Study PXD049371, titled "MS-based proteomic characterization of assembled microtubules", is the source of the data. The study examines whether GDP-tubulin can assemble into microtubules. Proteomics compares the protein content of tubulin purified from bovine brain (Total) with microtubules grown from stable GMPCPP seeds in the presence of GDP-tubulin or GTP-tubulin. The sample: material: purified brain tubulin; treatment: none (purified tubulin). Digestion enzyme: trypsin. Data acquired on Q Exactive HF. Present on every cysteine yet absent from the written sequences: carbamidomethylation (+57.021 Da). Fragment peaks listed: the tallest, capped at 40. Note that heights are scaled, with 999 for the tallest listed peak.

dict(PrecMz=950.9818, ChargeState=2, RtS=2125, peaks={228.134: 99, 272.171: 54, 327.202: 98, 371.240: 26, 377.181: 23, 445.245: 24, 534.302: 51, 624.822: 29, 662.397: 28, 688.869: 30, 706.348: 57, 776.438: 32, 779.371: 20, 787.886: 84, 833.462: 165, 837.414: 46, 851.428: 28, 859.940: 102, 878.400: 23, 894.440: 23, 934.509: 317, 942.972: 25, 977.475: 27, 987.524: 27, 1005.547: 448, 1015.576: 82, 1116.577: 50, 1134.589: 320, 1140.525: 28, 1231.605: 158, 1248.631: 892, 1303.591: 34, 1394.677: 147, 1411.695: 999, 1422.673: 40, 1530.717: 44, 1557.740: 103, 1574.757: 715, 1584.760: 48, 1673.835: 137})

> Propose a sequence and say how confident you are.
INVYYNEATGNKYVPR (prob. 99%)

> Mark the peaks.
b(2)+ = 228.134; y(2)+ = 272.171; b(3)+ = 327.202; y(3)+ = 371.240; internal-NVY = 377.181; y(4)+ = 534.302; y(11)++ = 624.822; y(5)+ = 662.397; y(12)++ = 706.348; y(6)+ = 776.438; y(13)-NH3++ = 779.371; y(13)++ = 787.886; y(7)+ = 833.462; y(14)++ = 837.414; b(7)-H2O+ = 878.400; y(15)++ = 894.440; y(8)+ = 934.509; y(9)+ = 1005.547; y(10)-H2O+ = 1116.577; y(10)+ = 1134.589; y(11)-NH3+ = 1231.605; y(11)+ = 1248.631; y(12)-NH3+ = 1394.677; y(12)+ = 1411.695; b(13)+ = 1530.717; y(13)-NH3+ = 1557.740; y(13)+ = 1574.757; y(14)+ = 1673.835

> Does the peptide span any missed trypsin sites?
1 missed: after K12.